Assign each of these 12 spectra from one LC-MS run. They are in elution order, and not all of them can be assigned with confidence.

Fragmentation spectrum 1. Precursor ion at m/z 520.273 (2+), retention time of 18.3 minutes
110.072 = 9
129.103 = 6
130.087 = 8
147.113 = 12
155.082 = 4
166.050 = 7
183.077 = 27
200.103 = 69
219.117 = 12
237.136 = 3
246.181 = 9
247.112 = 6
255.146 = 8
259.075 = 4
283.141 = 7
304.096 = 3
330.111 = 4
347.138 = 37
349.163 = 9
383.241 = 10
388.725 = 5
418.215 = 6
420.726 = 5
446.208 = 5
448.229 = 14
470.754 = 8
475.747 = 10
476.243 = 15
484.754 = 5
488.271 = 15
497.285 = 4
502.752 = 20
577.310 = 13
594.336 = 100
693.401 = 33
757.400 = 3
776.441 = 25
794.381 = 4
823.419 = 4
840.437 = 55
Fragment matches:
147.113 y1 +K
246.181 y2 +V
383.241 y3 +H
497.285 y4 +N
594.336 y5 +P
693.401 y6 +V
840.437 y7 +M(ox)
420.726 y7++
484.754 y8++ +Q
200.103 b2 +AQ
347.138 b3 +M(ox)
446.208 b4 +V
129.103 y1-H2O
130.087 y1-NH3
577.310 y5-NH3
776.441 y7-CH4SO
823.419 y7-NH3
388.725 y7-CH4SO++
476.243 y8-NH3++
183.077 b2-NH3
283.141 b3-CH4SO
330.111 b3-NH3
418.215 a4
488.271 p-CH4SO++
219.117 internal M(ox)V-CO
237.136 internal HV
247.112 internal M(ox)V
349.163 internal PNH
448.229 internal VPNH
110.072 immonium H
What it could be: {"AQM(ox)VPNHVK": "99%"}
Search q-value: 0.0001 | From protein: Epoxide hydrolase 1 (Ephx1, P07687)

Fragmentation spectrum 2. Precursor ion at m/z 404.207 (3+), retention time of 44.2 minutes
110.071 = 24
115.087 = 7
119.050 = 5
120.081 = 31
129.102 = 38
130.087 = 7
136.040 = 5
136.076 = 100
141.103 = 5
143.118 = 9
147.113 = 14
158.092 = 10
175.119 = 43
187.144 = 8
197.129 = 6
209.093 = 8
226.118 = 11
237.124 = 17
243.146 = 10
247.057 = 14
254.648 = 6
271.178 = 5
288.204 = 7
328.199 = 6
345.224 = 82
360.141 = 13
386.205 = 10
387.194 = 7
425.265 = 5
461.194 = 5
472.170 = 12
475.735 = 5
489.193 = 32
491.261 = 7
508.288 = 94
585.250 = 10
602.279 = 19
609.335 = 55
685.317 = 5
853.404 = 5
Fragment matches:
175.119 y1 +R
288.204 y2 +L
345.224 y3 +G
508.288 y4 +Y
254.648 y4++
609.335 y5 +T
243.146 b2 +NK
489.193 b4 +PC(mmts)
602.279 b5 +I
158.092 y1-NH3
271.178 y2-NH3
328.199 y3-NH3
491.261 y4-NH3
853.404 y7-H2O
475.735 y8-H2O++
226.118 b2-NH3
472.170 b4-NH3
585.250 b5-NH3
685.317 b6-H2O
247.057 internal PC(mmts)
360.141 internal PC(mmts)I
136.076 immonium Y
What it could be: {"NKPC(mmts)ITYGLR": "98%"}
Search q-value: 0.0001

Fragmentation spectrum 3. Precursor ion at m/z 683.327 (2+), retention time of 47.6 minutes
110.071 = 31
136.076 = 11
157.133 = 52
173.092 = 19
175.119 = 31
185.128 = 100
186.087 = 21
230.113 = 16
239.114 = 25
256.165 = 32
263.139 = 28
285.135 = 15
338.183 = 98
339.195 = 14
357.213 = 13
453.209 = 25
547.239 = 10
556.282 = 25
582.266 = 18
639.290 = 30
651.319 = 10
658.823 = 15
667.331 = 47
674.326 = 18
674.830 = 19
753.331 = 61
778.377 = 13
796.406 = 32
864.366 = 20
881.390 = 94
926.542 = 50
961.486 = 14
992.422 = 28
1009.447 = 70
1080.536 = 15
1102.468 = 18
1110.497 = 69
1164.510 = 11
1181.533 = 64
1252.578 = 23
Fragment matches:
175.119 y1 +R
338.183 y2 +Y
453.209 y3 +D
639.290 y4 +W
753.331 y5 +N
881.390 y6 +Q
1009.447 y7 +Q
1110.497 y8 +T
1181.533 y9 +A
1252.578 y10 +A
185.128 b2 +LA
256.165 b3 +A
357.213 b4 +T
864.366 y6-NH3
992.422 y7-NH3
547.239 y8-NH3++
1164.510 y9-NH3
582.266 y9-H2O++
157.133 a2
674.326 p-H2O++
173.092 internal AT
230.113 internal TQ
136.076 immonium Y
674.830 p-H2O++ M+1
What it could be: {"LAATQQNWDYR": "90%"}
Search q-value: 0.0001 | From protein: DDB1- and CUL4-associated factor 11 (Dcaf11, Q5M9G8)

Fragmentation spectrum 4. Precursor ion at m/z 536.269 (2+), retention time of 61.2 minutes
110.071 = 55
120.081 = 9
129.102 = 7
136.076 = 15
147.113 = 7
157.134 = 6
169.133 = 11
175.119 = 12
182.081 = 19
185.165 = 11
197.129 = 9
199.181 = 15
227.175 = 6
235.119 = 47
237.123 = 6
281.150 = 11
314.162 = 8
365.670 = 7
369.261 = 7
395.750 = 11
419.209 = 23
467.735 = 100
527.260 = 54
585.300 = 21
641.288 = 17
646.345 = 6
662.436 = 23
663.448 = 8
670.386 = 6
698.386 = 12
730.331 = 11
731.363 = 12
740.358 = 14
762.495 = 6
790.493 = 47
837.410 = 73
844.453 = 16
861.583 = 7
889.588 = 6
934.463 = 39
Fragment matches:
175.119 y1 +R
641.288 y5
740.358 y6 +V
837.410 y7 +P
419.209 y7++
934.463 y8 +P
467.735 y8++
235.119 b2 +HP
314.162 b3-H2O
527.260 p-H2O++
169.133 internal PV-CO
197.129 internal PV
110.071 immonium H
120.081 immonium F
What it could be: {"HPPVFGLC(mmts)R": "98%"}
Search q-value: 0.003 | From protein: Histidine-rich glycoprotein (Hrg, Q99PS8)

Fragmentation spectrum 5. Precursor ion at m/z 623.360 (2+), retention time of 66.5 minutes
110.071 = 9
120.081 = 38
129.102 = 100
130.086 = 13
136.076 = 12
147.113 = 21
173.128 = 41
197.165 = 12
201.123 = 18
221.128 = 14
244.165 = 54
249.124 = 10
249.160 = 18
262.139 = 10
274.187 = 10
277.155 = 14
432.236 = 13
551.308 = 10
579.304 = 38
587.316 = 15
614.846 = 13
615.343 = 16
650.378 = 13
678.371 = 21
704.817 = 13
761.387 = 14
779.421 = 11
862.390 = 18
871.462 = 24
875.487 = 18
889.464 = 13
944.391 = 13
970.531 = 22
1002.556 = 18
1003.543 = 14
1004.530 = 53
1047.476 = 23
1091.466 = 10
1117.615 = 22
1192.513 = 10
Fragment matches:
147.113 y1 +K
244.165 y2 +P
875.487 y7
1004.530 y8 +E
1117.615 y9 +I
889.464 b7
1002.556 b8 +L
129.102 y1-H2O
130.086 y1-NH3
871.462 b7-H2O
614.846 p-NH3++
120.081 immonium F
615.343 p-NH3++ M+1
What it could be: {"KIEFIEELPK": "99%"}
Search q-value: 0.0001 | From protein: Acyl-coenzyme A synthetase ACSM3, mitochondrial (Acsm3, Q6SKG1)

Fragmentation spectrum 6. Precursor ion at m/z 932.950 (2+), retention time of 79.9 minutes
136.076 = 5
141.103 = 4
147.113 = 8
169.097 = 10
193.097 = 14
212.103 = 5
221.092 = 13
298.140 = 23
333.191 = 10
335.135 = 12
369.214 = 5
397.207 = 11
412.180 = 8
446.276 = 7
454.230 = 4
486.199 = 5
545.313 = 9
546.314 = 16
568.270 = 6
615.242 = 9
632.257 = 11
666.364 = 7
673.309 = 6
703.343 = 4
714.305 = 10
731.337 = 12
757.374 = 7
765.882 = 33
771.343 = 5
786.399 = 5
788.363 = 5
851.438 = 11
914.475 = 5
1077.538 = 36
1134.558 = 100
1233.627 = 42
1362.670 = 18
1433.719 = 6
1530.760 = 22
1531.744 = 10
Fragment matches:
147.113 y1 +K
333.191 y2 +W
446.276 y3 +L
666.364 y5 +GY
851.438 y7 +GQ
1077.538 y9 +PE
1134.558 y10 +G
1233.627 y11 +V
1362.670 y12 +E
1433.719 y13 +A
1530.760 y14 +P
765.882 y14++
221.092 b2 +GY
335.135 b3 +N
731.337 b7
788.363 b8 +G
757.374 y14-NH3++
486.199 b5-NH3
615.242 b6-NH3
714.305 b7-NH3
193.097 a2
703.343 a7
141.103 internal PA-CO
169.097 internal PA
212.103 internal NP
298.140 internal PAE
397.207 internal PAEV
412.180 internal NPAE
454.230 internal PAEVG
136.076 immonium Y
What it could be: {"GYNPAEVGPEGQGYLWK": "99%"}
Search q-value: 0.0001 | From protein: Translation initiation factor eIF2B subunit epsilon (Eif2b5, Q64350)

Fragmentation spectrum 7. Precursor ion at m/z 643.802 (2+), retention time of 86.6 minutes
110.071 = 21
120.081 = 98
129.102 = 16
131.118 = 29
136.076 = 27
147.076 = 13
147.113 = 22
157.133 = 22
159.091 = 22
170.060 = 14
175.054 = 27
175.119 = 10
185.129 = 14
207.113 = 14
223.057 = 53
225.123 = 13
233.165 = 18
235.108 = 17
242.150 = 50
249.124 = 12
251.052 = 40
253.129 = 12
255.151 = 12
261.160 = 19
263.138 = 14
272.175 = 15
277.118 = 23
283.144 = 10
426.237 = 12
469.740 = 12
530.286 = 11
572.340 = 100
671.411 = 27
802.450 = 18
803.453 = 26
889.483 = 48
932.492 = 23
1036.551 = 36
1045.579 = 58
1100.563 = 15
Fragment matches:
147.113 y1 +K
572.340 y5
671.411 y6 +V
802.450 y7 +M
889.483 y8 +S
1036.551 y9 +F
251.052 b2 +TC(mmts)
129.102 y1-H2O
223.057 a2
207.113 internal FS-CO
235.108 internal FS
242.150 internal LQ
426.237 internal PSLQ
120.081 immonium F
What it could be: {"TC(mmts)FSMVPSLQK": "99%"}
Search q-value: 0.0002 | From protein: Isochorismatase domain containing 2A (Isoc2a, A0A8I6GL72)

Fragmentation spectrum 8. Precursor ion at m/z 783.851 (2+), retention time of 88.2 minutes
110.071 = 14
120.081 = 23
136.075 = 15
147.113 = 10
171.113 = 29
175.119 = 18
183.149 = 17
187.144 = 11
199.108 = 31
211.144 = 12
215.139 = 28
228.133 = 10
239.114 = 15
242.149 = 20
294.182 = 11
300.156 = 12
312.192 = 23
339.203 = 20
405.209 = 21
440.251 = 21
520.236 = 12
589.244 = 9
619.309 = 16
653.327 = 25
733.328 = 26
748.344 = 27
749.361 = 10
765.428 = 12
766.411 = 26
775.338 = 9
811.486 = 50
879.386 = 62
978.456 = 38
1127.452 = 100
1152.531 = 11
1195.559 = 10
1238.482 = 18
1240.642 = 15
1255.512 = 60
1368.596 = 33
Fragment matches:
175.119 y1 +R
405.209 y3 +TE
520.236 y4 +D
619.309 y5 +V
748.344 y6 +E
879.386 y7 +M
978.456 y8 +V
1127.452 y9 +C(mmts)
1255.512 y10 +Q
1368.596 y11 +L
733.328 y12++ +P
199.108 b2 +TP
312.192 b3 +L
440.251 b4 +Q
589.244 b5 +C(mmts)
1238.482 y10-NH3
294.182 b3-H2O
171.113 a2
775.338 p-NH3++
183.149 internal PL-CO
211.144 internal PL
242.149 internal LQ
339.203 internal PLQ
What it could be: {"TPLQC(mmts)VMEVDTER": "99%"}
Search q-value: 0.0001 | From protein: ATP binding cassette subfamily F member 2 (Abcf2, A0A096MIV5)

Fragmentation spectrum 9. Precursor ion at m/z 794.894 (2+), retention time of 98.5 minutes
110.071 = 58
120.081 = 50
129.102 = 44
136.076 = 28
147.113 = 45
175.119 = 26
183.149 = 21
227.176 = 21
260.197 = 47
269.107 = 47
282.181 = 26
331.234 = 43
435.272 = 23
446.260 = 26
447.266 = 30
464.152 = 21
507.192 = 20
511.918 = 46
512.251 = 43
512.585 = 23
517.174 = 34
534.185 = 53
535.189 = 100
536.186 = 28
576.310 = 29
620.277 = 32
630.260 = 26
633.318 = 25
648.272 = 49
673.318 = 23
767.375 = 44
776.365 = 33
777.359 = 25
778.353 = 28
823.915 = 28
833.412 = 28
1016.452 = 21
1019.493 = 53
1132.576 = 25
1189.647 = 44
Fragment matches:
175.119 y1 +R
833.412 y6
1019.493 y7 +W
1132.576 y8 +L
What it could be: {"GGSPSALWEITWER": "90%"}
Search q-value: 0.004 | From protein: Golgi brefeldin A resistant guanine nucleotide exchange factor 1 (Gbf1, F1M8X9)

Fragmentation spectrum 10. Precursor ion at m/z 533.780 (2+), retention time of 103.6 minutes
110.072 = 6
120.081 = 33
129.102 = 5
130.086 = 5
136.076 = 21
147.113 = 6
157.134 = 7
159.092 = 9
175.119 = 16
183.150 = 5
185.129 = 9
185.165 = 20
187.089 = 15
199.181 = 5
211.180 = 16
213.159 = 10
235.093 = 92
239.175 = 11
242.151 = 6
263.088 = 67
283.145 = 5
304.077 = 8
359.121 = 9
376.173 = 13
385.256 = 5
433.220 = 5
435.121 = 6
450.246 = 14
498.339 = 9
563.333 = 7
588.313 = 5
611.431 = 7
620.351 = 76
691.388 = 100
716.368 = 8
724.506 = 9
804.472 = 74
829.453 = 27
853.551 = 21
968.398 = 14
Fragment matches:
175.119 y1 +R
450.246 y3 +FQ
563.333 y4 +L
620.351 y5 +G
691.388 y6 +A
804.472 y7 +L
263.088 b2 +C(mmts)L
376.173 b3 +L
433.220 y3-NH3
235.093 a2
157.134 internal LA-CO
185.129 internal LA
242.151 internal LAG
120.081 immonium F
What it could be: {"C(mmts)LLAGLFQR": "99%"}
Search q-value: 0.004 | From protein: Lysophosphatidic acid phosphatase type 6 (Acp6, F6Q1U6)

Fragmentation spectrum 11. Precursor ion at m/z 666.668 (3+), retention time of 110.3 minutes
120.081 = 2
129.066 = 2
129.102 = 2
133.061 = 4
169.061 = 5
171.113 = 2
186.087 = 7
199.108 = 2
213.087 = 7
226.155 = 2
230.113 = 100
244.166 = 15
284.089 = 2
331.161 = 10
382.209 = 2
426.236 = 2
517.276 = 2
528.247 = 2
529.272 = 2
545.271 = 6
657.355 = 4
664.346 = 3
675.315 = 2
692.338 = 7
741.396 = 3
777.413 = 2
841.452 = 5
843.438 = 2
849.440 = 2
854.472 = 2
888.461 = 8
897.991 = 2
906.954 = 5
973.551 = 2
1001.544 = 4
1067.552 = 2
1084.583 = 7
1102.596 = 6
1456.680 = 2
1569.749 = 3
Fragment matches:
244.166 y2 +PK
849.440 y15++
906.954 y16++ +D
186.087 b2 +GQ
129.102 y1-H2O
226.155 y2-H2O
169.061 b2-NH3
284.089 b3-NH3
What it could be: {"GQDSTQLLDHLC(mmts)ANVIPK": "60%"}

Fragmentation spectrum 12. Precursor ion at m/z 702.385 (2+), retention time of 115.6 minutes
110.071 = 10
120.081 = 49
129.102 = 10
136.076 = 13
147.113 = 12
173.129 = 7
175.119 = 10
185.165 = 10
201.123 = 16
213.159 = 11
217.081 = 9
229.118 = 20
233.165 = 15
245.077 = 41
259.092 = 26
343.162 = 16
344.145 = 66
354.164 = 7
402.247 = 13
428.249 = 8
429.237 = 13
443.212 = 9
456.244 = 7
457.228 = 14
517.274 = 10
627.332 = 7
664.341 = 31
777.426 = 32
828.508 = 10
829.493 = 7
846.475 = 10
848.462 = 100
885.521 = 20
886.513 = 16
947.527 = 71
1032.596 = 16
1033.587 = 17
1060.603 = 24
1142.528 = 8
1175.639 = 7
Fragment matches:
175.119 y1 +R
402.247 y3 +IN
517.274 y4 +D
664.341 y5 +F
777.426 y6 +I
848.462 y7 +A
947.527 y8 +V
1060.603 y9 +L
229.118 b2 +LD
343.162 b3 +N
456.244 b4 +L
886.513 b8
201.123 a2
428.249 a4
185.165 internal LV-CO
213.159 internal LV
120.081 immonium F
What it could be: {"LDNLVAIFDINR at M+1": "90%"}

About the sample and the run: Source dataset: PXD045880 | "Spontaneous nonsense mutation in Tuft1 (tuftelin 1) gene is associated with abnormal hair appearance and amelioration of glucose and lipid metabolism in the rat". The sample was obtained from Rattus norvegicus. Conditions of this sample: strain: BXH6 recombinant inbred; material: liver; genotype: Tuft1 nonsense mutant. For digestion, trypsin was used. Recorded with HCD fragmentation (instrument: Orbitrap Exploris 480).